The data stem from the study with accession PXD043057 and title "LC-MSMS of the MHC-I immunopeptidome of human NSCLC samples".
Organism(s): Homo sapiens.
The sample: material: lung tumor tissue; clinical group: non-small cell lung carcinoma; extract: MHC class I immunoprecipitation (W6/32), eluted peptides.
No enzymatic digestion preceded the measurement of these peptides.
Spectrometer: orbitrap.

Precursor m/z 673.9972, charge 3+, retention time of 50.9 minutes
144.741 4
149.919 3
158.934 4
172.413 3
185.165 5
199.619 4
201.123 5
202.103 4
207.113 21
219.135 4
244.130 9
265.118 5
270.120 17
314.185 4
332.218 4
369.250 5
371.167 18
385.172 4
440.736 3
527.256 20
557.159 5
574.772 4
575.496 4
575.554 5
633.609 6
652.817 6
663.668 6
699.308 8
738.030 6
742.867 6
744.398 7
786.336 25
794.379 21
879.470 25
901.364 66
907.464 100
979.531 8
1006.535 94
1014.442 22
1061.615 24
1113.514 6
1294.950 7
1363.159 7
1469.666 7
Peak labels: 201.123 (internal-VT); 207.113 (a2); 270.120 (y2); 371.167 (y3); 527.256 (y5); 699.308 (y7); 786.336 (y8); 794.379 (b8); 879.470 (a9); 901.364 (y9); 907.464 (b9); 1006.535 (b10); 1014.442 (y10); 1113.514 (y11)
Best candidate: YASGRTTGIVLDSGDGVTHN
Probability correct: 0.90
Mass error: +2.0 ppm
Share of listed intensity explained: 72%
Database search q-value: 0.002